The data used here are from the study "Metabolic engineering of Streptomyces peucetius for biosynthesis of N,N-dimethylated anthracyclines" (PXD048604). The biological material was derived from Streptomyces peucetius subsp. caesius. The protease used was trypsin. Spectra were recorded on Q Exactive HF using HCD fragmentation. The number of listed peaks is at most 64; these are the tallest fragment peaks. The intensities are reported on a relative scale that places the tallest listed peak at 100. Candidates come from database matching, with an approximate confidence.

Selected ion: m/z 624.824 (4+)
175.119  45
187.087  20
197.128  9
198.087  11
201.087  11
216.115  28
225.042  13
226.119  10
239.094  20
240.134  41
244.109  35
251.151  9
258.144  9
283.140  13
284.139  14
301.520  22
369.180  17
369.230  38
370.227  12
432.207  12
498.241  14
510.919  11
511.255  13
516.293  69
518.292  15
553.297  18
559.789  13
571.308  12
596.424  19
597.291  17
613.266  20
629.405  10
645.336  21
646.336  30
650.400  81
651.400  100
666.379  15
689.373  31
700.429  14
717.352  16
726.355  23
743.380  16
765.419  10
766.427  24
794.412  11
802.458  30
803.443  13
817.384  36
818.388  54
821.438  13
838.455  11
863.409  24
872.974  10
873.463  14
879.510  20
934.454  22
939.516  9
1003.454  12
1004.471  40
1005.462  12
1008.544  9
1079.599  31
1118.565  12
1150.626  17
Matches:
#1 EAEKILPGAGPWEALAHLDEHGR 99%
Modified residues: none
Chemical formula: C111H170N32O34
Theoretical neutral mass: 2495.2557 Da
Bonds covered: 12 of 22
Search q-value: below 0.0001
Measured neutral mass: 2495.267 Da
Explained peaks:
175.119  45 "y1"
187.087  20 "?"
197.128  9 "?"
198.087  11 "?"
201.087  11 "b2"
216.115  28 "?"
225.042  13 "?"
226.119  10 "PGA internal"
239.094  20 "?"
240.134  41 "?"
244.109  35 "?"
251.151  9 "?"
258.144  9 "?"
283.140  13 "PGAG internal"
284.139  14 "?"
301.520  22 "?"
369.180  17 "?"
369.230  38 "?"
370.227  12 "?"
432.207  12 "y7++"
498.241  14 "y4"
510.919  11 "y13+++"
511.255  13 "y13+++ 13C"
516.293  69 "?"
518.292  15 "?"
553.297  18 "b5-H2O"
559.789  13 "y10++"
571.308  12 "b5"
596.424  19 "?"
597.291  17 "?"
613.266  20 "y5"
629.405  10 "?"
645.336  21 "?"
646.336  30 "?"
650.400  81 "?"
651.400  100 "?"
666.379  15 "b6-H2O"
689.373  31 "?"
700.429  14 "?"
717.352  16 "y12++"
726.355  23 "y6"
743.380  16 "?"
765.419  10 "?"
766.427  24 "?"
794.412  11 "?"
802.458  30 "?"
803.443  13 "?"
817.384  36 "?"
818.388  54 "?"
821.438  13 "b8-NH3"
838.455  11 "b8"
863.409  24 "y7"
872.974  10 "?"
873.463  14 "?"
879.510  20 "?"
934.454  22 "y8"
939.516  9 "?"
1003.454  12 "?"
1004.471  40 "?"
1005.462  12 "?"
1008.544  9 "?"
1079.599  31 "?"
1118.565  12 "y10"
1150.626  17 "?"